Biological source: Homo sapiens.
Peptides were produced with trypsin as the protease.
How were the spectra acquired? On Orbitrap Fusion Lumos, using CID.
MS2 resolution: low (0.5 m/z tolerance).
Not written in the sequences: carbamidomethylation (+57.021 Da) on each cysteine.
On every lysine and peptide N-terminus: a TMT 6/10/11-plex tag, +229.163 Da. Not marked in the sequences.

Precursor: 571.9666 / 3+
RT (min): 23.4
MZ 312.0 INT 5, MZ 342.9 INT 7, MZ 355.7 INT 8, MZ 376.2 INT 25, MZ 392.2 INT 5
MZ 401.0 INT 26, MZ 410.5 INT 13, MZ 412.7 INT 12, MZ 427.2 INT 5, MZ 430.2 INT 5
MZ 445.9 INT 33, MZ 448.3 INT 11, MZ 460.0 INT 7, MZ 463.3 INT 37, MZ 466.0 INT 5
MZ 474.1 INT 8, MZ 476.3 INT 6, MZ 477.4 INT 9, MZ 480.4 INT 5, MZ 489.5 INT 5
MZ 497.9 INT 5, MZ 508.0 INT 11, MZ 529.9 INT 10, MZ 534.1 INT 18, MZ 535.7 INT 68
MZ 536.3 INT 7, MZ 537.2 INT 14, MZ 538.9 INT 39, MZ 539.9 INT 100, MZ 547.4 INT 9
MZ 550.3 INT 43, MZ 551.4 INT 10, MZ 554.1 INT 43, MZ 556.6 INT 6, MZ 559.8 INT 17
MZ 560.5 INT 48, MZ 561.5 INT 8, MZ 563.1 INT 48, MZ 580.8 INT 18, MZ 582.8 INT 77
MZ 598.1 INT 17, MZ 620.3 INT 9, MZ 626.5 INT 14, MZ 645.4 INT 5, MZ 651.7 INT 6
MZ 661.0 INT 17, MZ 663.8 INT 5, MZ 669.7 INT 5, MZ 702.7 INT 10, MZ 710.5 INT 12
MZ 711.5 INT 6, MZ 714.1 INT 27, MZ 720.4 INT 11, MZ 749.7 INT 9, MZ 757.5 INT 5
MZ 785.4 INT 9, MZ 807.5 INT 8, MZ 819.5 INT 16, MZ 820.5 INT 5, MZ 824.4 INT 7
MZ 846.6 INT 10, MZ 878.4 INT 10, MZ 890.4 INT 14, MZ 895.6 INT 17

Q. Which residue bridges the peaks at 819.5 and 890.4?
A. The gap amounts to 70.9; the matching residue is alanine (A) at residue mass 71.0.

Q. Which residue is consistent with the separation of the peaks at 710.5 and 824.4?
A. The distance between the peaks is 113.9, which fits the residue mass of asparagine (N), 114.0.

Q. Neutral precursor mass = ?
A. 1712.878 Da, from (m/z − 1.00728) × 3.

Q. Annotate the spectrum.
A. {"376.2": "y1 +K", "463.3": "y2 +S", "550.3": "y3 +S", "710.5": "y4 +C", "355.7": "y4++", "824.4": "y5 +N", "412.7": "y5++", "895.6": "y6 +A", "448.3": "y6++", "497.9": "y7++ +V", "720.4": "b5", "819.5": "b6 +V", "410.5": "b6++", "890.4": "b7 +A", "445.9": "b7++", "582.8": "b9++ +NC", "427.2": "b2-H2O", "661.0": "b11-H2O++", "626.5": "b10++ or y10-H2O++", "551.4": "y3 isotope", "711.5": "y4 isotope", "820.5": "b6 isotope"}

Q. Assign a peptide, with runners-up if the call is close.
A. SQSSTVANCSSK
Confidence in the match: 0.99

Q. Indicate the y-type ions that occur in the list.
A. y1, y2, y3, y4, y5, y6 and y7.

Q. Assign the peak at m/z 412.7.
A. m/z 412.7 is due to y5++, that is, the last 5 residues (NCSSK), charge 2+.

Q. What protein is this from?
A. E3 ubiquitin-protein ligase SH3RF1 (SH3RF1, Q7Z6J0), residues 99 to 110.

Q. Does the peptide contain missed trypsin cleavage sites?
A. None were missed.